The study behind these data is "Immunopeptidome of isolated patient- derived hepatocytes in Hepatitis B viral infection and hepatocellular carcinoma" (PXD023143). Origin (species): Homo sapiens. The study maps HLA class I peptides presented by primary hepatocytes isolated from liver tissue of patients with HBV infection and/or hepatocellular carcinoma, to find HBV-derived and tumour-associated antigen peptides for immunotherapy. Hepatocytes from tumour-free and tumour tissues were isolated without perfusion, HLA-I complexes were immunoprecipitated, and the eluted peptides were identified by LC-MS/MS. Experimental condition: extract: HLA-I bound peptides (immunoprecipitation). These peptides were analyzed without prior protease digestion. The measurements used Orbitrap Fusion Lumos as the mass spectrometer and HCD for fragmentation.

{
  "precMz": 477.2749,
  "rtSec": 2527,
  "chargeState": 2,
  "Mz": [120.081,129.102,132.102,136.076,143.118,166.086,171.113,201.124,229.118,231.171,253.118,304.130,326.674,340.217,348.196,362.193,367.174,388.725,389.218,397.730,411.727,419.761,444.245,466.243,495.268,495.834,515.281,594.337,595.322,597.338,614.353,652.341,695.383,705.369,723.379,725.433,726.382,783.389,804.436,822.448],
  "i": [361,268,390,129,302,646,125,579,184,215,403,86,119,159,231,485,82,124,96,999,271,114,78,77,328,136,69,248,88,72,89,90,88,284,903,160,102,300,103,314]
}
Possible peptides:
1. DLKHTGAVL (99%)
Elemental formula: C42H72N12O13
Calculated monoisotopic mass: 952.5342 Da
Error: +1.1 ppm
Share of listed intensity explained: 50%
Bonds covered: 7 of 8
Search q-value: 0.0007
Protein: Dolichyl-diphosphooligosaccharide--protein glycosyltransferase subunit 1 (RPN1, P04843)
Taxon: Homo sapiens
Residues the ladder does not order: H4-T5
Ions assigned:
mz,ion
132.102,y(1)
143.118,int. AV-CO
171.113,int. AV
201.124,a(2)
229.118,b(2)
231.171,y(2)
326.674,b(6) 2+
362.193,b(7) 2+
367.174,int. HTGA
411.727,b(8) 2+
419.761,y(8) 2+
595.322,b(5)
597.338,y(6)
652.341,b(6)
695.383,a(7)
705.369,b(7)-H2O
723.379,b(7)
725.433,y(7)
804.436,b(8)-H2O
822.448,b(8)